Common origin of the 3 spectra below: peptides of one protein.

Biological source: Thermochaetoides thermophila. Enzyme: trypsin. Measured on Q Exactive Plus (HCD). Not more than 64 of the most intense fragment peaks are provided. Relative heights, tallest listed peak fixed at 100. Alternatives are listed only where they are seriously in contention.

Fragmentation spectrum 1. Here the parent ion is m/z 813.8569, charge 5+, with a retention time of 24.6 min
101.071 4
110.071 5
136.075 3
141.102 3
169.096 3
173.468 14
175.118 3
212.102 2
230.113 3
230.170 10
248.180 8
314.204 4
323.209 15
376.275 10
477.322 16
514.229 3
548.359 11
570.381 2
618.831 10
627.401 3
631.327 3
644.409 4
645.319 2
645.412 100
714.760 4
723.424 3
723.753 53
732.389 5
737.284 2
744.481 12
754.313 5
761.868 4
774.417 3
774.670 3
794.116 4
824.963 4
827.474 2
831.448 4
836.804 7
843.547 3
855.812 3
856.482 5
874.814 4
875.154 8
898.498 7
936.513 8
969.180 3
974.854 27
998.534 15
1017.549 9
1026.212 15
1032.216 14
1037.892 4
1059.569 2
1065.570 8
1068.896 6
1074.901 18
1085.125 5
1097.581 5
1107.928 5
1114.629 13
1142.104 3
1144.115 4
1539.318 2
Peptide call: (tmt)-QAYLYRPDVISLYK(tmt)PNQGGANDATQVVPATK(tmt)
ID confidence: probable, 90%
Identified fragments: 101.071 Q immonium, 136.075 Y immonium, 141.102 int(PA-CO), 169.096 int(PA), 212.102 int(PN), 230.113 int(TQ), 230.170 whole tag, 314.204 y4-H2O 2+, 323.209 y4 2+, 376.275 y1, 477.322 y2, 548.359 y3, 618.831 b8 2+, 627.401 y4-H2O, 645.412 y4, 723.753 b14 3+, 744.481 y5, 794.116 b16 3+, 824.963 b12 2+, 836.804 b17 3+, 843.547 y6, 855.812 b18 3+, 874.814 b19 3+, 875.154 b19 3+ isotope, 898.498 b20 3+, 936.513 b21 3+, 974.854 b22 3+, 998.534 b23 3+, 1032.216 b24 3+, 1074.901 b25 3+, 1085.125 b14 2+, 1107.928 b26 3+, 1539.318 b24-NH3 2+

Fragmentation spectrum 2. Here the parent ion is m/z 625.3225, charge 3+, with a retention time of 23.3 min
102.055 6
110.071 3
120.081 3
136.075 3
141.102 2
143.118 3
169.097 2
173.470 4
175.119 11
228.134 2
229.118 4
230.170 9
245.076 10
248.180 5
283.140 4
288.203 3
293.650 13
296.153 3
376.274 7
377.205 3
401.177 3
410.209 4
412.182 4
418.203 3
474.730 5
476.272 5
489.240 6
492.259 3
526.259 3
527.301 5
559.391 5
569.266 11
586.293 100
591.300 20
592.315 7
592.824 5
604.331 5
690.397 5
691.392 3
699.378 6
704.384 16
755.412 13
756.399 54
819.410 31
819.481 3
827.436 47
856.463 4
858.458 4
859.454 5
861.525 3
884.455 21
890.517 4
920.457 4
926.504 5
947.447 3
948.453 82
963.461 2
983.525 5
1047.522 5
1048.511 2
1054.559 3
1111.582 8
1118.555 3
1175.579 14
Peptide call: (tmt)-M(ox)VDLDEVAGIPANER
ID confidence: secure, 99%
Identified fragments: 102.055 E immonium, 141.102 int(PA-CO), 169.097 int(PA), 175.119 y1, 228.134 int(VAG), 229.118 int(DL), 230.170 whole tag, 245.076 int(DE), 283.140 int(PAN), 293.650 y5 2+, 377.205 b1, 401.177 y3-NH3, 412.182 int(PANE), 418.203 y3, 476.272 b2, 489.240 y4, 527.301 b3-CH4SO, 569.266 y5-NH3, 586.293 y5, 591.300 b3, 699.378 y6, 704.384 b4, 755.412 b5-CH4SO, 756.399 y7, 819.410 b5, 827.436 y8, 884.455 b6-CH4SO, 920.457 a6, 926.504 y9, 948.453 b6, 983.525 b7-CH4SO, 1047.522 b7, 1054.559 b8-CH4SO, 1111.582 b9-CH4SO, 1118.555 b8, 1175.579 b9

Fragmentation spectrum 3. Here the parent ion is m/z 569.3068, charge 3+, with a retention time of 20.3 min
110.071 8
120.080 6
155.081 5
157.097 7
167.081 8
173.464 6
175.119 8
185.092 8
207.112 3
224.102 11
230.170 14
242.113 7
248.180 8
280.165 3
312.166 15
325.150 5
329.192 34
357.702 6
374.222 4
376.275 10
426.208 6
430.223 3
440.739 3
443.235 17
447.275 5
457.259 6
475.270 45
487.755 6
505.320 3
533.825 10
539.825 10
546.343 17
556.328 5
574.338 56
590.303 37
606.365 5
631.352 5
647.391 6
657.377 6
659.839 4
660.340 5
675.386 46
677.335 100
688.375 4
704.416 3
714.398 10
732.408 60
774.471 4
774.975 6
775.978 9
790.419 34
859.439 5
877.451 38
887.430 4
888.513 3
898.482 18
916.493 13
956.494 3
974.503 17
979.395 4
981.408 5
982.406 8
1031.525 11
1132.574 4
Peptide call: (tmt)-GSTVTGPSLSFNPGR
ID confidence: secure, 99%
Identified fragments: 120.080 F immonium, 155.081 int(GP), 157.097 int(PS-CO), 167.081 int(PS-H2O), 175.119 y1, 185.092 int(PS), 224.102 int(GPS-H2O), 230.170 whole tag, 242.113 int(GPS), 312.166 y3-NH3, 329.192 y3, 374.222 b2, 426.208 y4-NH3, 430.223 y8-H2O 2+, 443.235 y4, 447.275 a3, 457.259 b3-H2O, 475.270 b3, 487.755 y9 2+, 546.343 a4, 556.328 b4-H2O, 574.338 b4, 590.303 y5, 647.391 a5, 657.377 b5-H2O, 675.386 b5, 677.335 y6, 704.416 a6, 714.398 b6-H2O, 732.408 b6, 790.419 y7, 859.439 y8-H2O, 877.451 y8, 898.482 b8-H2O, 916.493 b8, 956.494 y9-H2O, 974.503 y9, 1031.525 y10, 1132.574 y11

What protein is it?
Endonuclease/exonuclease/phosphatase domain-containing protein (CTHT_0064350, G0SEN2, Chaetomium thermophilum).

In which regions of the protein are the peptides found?
QAYLYRPDVISLYKPNQGGANDATQVVPATK (390-420), GSTVTGPSLSFNPGR (423-437), MVDLDEVAGIPANER (543-557).

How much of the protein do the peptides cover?
10% of the sequence (61 out of 616 residues).